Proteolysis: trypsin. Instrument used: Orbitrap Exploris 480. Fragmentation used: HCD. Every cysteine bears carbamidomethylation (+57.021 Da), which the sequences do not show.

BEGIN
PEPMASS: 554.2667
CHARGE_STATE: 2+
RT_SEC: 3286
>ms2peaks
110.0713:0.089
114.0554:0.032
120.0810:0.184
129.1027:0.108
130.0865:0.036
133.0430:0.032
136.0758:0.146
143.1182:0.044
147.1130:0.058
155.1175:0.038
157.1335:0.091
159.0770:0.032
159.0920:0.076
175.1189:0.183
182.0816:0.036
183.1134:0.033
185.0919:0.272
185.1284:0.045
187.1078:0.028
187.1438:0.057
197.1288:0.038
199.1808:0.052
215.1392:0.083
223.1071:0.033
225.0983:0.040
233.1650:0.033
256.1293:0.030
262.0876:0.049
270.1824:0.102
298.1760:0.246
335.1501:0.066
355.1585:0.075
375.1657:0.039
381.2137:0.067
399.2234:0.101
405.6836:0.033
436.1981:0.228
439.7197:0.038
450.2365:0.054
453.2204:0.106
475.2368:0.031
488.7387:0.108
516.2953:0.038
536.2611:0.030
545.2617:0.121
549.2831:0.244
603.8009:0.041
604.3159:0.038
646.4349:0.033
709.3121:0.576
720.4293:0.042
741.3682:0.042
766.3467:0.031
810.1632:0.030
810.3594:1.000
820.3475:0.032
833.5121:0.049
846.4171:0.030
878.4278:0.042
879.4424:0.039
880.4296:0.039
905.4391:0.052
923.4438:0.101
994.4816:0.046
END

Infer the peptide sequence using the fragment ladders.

The precursor ion at m/z 554.2667 carries charge 2+, so its neutral mass is 1106.519 Da.

y series read C-terminus first; origin at water plus a proton (19.018):
y1 175.1189: +156.1011 = R
y2 335.1501: +160.0312 = C(+57.02)
y3 436.1981: +101.0480 = T
y4 549.2831: +113.0850 = L/I
y5 709.3121: +160.0290 = C(+57.02)
y6 810.3594: +101.0473 = T
y7 923.4438: +113.0844 = L/I
y8 994.4816: +71.0378 = A
Mass difference, last y ion to MH+: 113.04 = A with the terminal +42.01

Series: b; read from: N-terminus; start: a proton (1.007):
b1 114.0554: +113.0481 = A with the terminal +42.01
b2 185.0919: +71.0365 = A
b3 298.1760: +113.0841 = L/I
b4 399.2234: +101.0474 = T

Match: (+42.01)-AALTCITCR, calculated mass 1106.521 Da. The ladders do not distinguish L from I.

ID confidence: 0.99
Labelled peaks: 175.1189 [y1]; 335.1501 [y2]; 436.1981 [y3]; 549.2831 [y4]; 709.3121 [y5]; 355.1585 [y5++]; 810.3594 [y6]; 405.6836 [y6++]; 923.4438 [y7]; 994.4816 [y8]; 114.0554 [b1]; 185.0919 [b2]; 298.1760 [b3]; 399.2234 [b4]; 905.4391 [y7-H2O]; 453.2204 [y7-H2O++]; 488.7387 [y8-H2O++]; 381.2137 [b4-H2O]; 270.1824 [a3]; 545.2617 [precursor-H2O++]; 157.1335 [int. AL-CO]; 185.1284 [int. AL]; 187.1438 [int. LT-CO]; 197.1288 [int. LT-H2O]; 215.1392 [int. LT]; 262.0876 [int. TC]; 133.0430 [immonium C(cam)]